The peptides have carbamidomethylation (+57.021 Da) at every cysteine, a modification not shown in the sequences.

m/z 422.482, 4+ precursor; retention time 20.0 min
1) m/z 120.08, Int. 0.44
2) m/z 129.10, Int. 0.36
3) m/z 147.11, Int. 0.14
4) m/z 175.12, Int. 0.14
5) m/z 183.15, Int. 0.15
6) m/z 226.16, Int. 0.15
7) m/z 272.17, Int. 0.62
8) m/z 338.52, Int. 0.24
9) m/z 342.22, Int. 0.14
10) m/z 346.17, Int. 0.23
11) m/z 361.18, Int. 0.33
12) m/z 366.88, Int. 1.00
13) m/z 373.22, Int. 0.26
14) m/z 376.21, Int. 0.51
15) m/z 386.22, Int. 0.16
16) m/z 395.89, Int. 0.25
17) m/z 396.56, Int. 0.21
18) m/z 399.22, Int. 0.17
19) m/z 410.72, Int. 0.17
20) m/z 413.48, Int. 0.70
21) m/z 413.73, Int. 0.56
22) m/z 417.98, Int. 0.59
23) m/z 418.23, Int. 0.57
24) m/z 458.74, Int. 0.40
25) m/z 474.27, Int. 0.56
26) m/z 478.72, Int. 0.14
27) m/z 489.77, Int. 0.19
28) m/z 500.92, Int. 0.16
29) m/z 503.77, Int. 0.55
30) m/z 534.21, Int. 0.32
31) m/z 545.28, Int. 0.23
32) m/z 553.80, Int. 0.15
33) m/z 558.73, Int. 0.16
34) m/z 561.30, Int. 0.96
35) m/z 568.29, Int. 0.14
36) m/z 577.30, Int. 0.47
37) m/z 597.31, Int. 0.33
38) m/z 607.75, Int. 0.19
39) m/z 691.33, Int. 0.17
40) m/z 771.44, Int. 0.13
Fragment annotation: 175.12 (y1 +R), 272.17 (y2 +P), 373.22 (y3 +T), 474.27 (y4 +T), 561.30 (y5 +S), 771.44 (y7 +PL), 386.22 (y7(2+)), 691.33 (b5), 346.17 (b5(2+)), 458.74 (b7(2+) +PK), 338.52 (b8(3+) +P), 376.21 (b9(3+) +L), 417.98 (precursor-H2O(4+)), 226.16 (int PK), 120.08 (F immonium), 418.23 (precursor-H2O(4+) isotope)
Proposed peptides:
* HRFYSPKPLSTTPR: 99%
Chemical formula: C77H119N23O20
Explained intensity: 46%
Bond coverage: 8 of 13
Observed mass: 1685.899 Da
Order not fixed by the main ion series: H1-S5, P6-K7

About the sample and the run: Fragmentation method: HCD. Sample: chemically synthesised peptides.